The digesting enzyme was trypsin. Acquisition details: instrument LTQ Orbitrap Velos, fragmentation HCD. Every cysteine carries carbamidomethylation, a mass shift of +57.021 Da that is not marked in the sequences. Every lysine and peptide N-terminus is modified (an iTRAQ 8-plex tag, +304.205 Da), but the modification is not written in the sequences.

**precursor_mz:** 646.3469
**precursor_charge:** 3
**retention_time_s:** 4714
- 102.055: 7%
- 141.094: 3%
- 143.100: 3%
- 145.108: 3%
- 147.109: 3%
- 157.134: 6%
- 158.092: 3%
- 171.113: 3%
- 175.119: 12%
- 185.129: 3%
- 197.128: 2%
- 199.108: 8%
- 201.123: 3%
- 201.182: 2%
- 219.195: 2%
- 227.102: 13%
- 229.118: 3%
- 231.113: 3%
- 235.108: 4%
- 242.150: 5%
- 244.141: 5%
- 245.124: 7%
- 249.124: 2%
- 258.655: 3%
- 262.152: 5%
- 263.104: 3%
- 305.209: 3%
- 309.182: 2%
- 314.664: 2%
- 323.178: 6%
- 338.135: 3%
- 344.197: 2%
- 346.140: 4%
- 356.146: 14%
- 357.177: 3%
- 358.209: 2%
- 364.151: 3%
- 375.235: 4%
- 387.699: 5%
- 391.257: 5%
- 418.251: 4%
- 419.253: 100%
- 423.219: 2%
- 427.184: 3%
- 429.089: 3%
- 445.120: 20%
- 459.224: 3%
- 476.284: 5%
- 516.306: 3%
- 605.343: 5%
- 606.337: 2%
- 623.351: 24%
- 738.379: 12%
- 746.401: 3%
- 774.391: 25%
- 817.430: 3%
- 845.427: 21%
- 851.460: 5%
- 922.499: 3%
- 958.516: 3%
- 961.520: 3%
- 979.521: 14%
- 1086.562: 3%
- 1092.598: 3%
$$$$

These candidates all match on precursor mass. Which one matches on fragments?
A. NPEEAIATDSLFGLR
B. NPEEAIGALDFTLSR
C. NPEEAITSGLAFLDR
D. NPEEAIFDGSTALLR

The peptide is NPEEAIGALDFTLSR (B). Matched b and y fragment ions: 8 for A, 16 for B, 8 for C and 8 for D.

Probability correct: 99%
Labelled peaks:
* 175.119 = y1
* 262.152 = y2
* 375.235 = y3
* 476.284 = y4
* 623.351 = y5
* 738.379 = y6
* 851.460 = y7
* 922.499 = y8
* 979.521 = y9
* 1092.598 = y10
* 419.253 = b1
* 516.306 = b2
* 774.391 = b4
* 845.427 = b5
* 958.516 = b6
* 1086.562 = b8
* 158.092 = y1-NH3
* 244.141 = y2-H2O
* 245.124 = y2-NH3
* 358.209 = y3-NH3
* 605.343 = y5-H2O
* 961.520 = y9-H2O
* 391.257 = a1
* 746.401 = a4
* 817.430 = a5
* 157.134 = int(AI-CO)
* 171.113 = int(IG)
* 185.129 = int(AI)
* 199.108 = int(PE-CO)
* 201.123 = int(LS)
* 227.102 = int(PE)
* 229.118 = int(LD)
* 231.113 = int(FT-H2O)
* 235.108 = int(DF-CO)
* 242.150 = int(AIG)
* 249.124 = int(FT)
* 263.104 = int(DF)
* 338.135 = int(PEE-H2O)
* 346.140 = int(DFT-H2O)
* 356.146 = int(PEE)
* 357.177 = int(GALD)
* 364.151 = int(DFT)
* 427.184 = int(PEEA)
* 102.055 = E immonium
* 305.209 = whole tag
* 606.337 = y5-H2O isotope